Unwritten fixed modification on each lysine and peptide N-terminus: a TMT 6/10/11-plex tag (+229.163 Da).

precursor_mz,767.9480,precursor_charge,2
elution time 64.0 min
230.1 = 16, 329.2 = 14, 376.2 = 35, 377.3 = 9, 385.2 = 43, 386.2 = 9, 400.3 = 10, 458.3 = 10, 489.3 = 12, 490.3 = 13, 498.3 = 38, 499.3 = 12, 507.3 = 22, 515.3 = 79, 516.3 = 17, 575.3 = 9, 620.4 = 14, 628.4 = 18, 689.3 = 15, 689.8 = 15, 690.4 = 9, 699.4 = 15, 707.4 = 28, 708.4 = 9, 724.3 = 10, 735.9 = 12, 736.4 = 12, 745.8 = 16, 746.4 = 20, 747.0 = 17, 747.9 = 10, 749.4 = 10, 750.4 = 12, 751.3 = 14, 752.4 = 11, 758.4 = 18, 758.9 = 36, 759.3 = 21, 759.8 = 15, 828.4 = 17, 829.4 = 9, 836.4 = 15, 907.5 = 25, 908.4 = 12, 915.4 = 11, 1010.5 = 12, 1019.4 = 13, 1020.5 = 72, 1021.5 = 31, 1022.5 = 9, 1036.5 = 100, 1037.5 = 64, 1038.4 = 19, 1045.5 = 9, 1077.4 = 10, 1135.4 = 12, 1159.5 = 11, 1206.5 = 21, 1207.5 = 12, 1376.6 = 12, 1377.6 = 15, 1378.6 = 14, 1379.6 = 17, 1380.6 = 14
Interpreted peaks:
mz,ion
376.2,y1
507.3,y2
620.4,y3
707.4,y4
836.4,y5
907.5,y6
1020.5,y7
1135.4,y8
1206.5,y9
329.2,b1
400.3,b2
515.3,b3
628.4,b4
699.4,b5
828.4,b6
915.4,b7
1159.5,b9
489.3,y2-H2O
490.3,y2-NH3
1010.5,b8-H2O
758.9,precursor-H2O 2+
377.3,y1 M+1
516.3,b3 M+1
708.4,y4 M+1
829.4,b6 M+1
908.4,y6 M+1
1021.5,y7 M+1
1207.5,y9 M+1
Ranked matches:
- VADLAESIMK | 99%
Modified residues: only the fixed ones | Error: -1.8 ppm | Bond coverage: 9 of 9 | Protein match: L-lactate dehydrogenase A chain (LDHA, P00338) | Position in protein: 256-265 | Organism: Homo sapiens | Cleavage: one end was not made by the enzyme

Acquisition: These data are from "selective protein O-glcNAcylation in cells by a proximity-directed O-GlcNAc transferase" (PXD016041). Organism: Homo sapiens. The proteins underwent trypsin digestion. Instrument: LTQ Orbitrap, CID. Fragment m/z values are accurate only to about 0.5.